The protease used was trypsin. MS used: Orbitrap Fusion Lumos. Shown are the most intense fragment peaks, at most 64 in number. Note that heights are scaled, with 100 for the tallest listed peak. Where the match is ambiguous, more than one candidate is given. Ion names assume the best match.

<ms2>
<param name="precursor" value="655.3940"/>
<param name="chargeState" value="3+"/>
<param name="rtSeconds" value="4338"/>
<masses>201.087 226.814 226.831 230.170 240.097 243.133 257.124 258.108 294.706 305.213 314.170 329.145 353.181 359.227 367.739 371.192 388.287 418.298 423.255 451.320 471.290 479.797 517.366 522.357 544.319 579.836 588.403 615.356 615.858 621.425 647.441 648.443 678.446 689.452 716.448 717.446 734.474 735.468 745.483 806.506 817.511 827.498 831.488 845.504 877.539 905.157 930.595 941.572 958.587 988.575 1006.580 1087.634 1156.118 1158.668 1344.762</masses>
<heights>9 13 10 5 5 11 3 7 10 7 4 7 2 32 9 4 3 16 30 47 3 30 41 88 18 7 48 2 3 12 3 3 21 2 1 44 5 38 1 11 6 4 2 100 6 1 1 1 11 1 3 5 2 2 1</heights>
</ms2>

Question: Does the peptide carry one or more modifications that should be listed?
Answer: Yes. Modification entry: a TMTpro tag on the N-terminus and a TMTpro tag on K14.

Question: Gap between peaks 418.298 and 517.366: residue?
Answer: The peaks are 99.068 apart, matching valine (V) with residue mass 99.068.

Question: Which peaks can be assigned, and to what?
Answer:
451.320 → y(1)+
522.357 → y(2)+
621.425 → y(3)+
678.446 → y(4)+
735.468 → y(5)+
806.506 → y(6)+
877.539 → y(7)+
1006.580 → y(8)+
418.298 → b(1)+
517.366 → b(2)+
588.403 → b(3)+
717.446 → b(4)+
845.504 → b(5)+
958.587 → b(6)+
1087.634 → b(7)+
1158.668 → b(8)+
988.575 → y(8)-H2O+
615.356 → y(10)-H2O++
615.858 → y(10)-NH3++
827.498 → b(5)-H2O+
689.452 → a(4)+
817.511 → a(5)+
930.595 → a(6)+
201.087 → internal AE
240.097 → internal EQ-H2O
243.133 → internal IE
257.124 → internal AAGG
258.108 → internal EQ
314.170 → internal IEA
329.145 → internal AEQ
353.181 → internal EQI-H2O
371.192 → internal EQI
305.213 → intact tag

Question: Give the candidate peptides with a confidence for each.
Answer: [+304.2071]-LVAEQIEAAGGVAK[+304.2071]
Match probability: 0.99
Other possibilities: none found

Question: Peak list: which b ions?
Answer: b1, b2, b3, b4, b5, b6, b7 and b8.

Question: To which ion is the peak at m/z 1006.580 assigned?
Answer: Peak at m/z 1006.580, assigned y(8)+: the last 8 residues (EAAGGVAK), charge 1+.